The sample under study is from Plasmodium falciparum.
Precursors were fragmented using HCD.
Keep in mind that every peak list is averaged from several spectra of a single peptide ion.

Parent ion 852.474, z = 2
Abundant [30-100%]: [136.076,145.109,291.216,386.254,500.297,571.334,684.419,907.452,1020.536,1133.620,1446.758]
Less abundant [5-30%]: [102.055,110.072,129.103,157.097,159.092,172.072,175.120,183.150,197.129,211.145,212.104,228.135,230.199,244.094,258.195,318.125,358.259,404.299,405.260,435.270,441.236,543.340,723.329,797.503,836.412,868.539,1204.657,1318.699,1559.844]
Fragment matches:
ion	m/z
b5	571.334
y9	1020.536
b4	500.297
y8	907.452
intact tag	145.109
b6	684.419
y14	1446.758
y10	1133.620
b3	386.254
y1	175.120
y12	1318.699
y11	1204.657
y6	723.329
y7	836.412
b7	797.503
a5	543.340
b1	258.195
a3	358.259
b8	868.539
a1	230.199
y2-NH3	318.125
Best match: (itraq4)-LGANAILAISMAVC(cam)R - 99%
Molecular formula: C70[13C]3H130N21[15N]O20S2
Calculated monoisotopic mass: 1702.9344 Da
Cleavages seen: 9 of 14
Residues the ladder does not order: G2-A3, S10-C14